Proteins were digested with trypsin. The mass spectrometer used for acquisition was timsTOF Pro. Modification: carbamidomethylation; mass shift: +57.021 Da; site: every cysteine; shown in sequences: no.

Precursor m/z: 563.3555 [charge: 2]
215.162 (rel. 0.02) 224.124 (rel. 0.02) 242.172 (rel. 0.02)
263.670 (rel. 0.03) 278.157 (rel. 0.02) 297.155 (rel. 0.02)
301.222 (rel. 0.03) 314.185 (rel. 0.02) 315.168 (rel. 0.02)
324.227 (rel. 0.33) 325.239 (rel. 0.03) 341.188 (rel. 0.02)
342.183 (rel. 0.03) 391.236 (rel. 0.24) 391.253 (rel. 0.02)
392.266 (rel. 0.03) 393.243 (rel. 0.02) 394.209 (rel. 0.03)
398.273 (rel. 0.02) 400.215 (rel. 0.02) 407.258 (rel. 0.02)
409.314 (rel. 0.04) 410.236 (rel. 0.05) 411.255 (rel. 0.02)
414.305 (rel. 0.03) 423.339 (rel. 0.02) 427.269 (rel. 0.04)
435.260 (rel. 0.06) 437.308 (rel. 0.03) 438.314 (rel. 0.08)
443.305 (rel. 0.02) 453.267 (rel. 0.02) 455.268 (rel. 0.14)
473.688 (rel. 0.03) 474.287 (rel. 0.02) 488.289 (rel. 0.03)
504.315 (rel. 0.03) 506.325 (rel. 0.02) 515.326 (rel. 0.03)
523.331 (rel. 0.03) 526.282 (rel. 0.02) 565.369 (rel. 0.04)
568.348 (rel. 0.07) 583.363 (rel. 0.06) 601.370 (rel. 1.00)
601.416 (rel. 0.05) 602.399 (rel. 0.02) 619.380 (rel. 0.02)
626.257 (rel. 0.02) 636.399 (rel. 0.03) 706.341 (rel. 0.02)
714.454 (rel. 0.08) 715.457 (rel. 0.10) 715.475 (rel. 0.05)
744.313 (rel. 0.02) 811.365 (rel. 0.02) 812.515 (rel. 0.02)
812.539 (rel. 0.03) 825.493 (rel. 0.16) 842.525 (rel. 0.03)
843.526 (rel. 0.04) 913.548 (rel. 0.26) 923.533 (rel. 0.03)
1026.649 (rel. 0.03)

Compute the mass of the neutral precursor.
The neutral mass is 1124.696 Da, from (m/z − 1.00728) × 2.

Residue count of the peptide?
Residue count: 10.

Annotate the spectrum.
y_2 +MK (278.157) | y_3 +L (391.236) | y_4 +I (504.315) | y_5 +P (601.370) | y_6 +I (714.454) | y_7 +Q (842.525) | y_8 +A (913.548) | y_9 +L (1026.649) | y_7-NH3 (825.493) | internal IPI (324.227) | internal AQIP (410.236) | internal IPIL (437.308) | internal PILM (455.268)

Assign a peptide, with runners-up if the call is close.
* VLAQIPILMK (99%)

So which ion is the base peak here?
m/z 601.370 is identified as y_5, representing the last 5 residues (PILMK), charge 1+.

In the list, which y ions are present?
y2, y3, y4, y5, y6, y7, y8 and y9.

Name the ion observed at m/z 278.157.
The m/z 278.157 peak is y_2, meaning the last 2 residues (MK), charge 1+.

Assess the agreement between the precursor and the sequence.
Calculated m/z 563.3568 implies an error of -2.4 ppm.